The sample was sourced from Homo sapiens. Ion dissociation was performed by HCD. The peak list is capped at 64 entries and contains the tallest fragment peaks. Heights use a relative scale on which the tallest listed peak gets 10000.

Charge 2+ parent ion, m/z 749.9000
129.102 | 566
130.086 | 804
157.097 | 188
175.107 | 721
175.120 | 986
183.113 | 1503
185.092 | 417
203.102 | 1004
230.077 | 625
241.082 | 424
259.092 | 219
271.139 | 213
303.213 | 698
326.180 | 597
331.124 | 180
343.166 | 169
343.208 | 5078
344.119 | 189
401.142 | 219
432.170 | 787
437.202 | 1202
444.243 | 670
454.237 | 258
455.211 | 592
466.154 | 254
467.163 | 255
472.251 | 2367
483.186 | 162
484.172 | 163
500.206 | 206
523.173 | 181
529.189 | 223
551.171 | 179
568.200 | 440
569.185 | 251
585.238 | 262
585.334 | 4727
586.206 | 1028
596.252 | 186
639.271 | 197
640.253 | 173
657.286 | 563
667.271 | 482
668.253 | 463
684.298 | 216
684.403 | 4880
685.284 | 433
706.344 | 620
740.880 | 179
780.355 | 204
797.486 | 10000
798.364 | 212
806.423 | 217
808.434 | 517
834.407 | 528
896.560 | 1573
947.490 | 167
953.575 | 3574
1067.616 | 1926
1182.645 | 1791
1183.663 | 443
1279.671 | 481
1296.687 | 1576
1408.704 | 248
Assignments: 175.12 -> y1 +R, 343.21 -> y3 +PA, 472.25 -> y4 +E, 585.33 -> y5 +L, 684.40 -> y6 +V, 797.49 -> y7 +L, 896.56 -> y8 +V, 953.58 -> y9 +G, 1067.62 -> y10 +N, 1182.65 -> y11 +D, 1296.69 -> y12 +N, 203.10 -> b2 +TT, 432.17 -> b4 +ND, 326.18 -> y3-NH3, 454.24 -> y4-H2O, 1279.67 -> y12-NH3, 185.09 -> b2-H2O, 529.19 -> b5-NH3, 586.21 -> b6-NH3, 684.30 -> b7-H2O, 685.28 -> b7-NH3, 798.36 -> b8-NH3, 175.11 -> a2, 129.10 -> internal-GV-CO, 157.10 -> internal-GV, 230.08 -> internal-ND, 271.14 -> internal-NGV, 331.12 -> internal-TND, 344.12 -> internal-NDN, 401.14 -> internal-NDNG
Peptide candidates:
* TTNDNGVLVLEPAR	0.90
Modified residues: none; Chemical formula: C63H107N19O23; Theoretical neutral mass: 1497.7787 Da; Precursor mass error: +4.5 ppm; Cleavages seen: 11 of 13; Protein match: Cell surface glycoprotein MUC18 (MCAM, P43121); Protein's organism: Homo sapiens; Residues the ladder does not order: P12-A13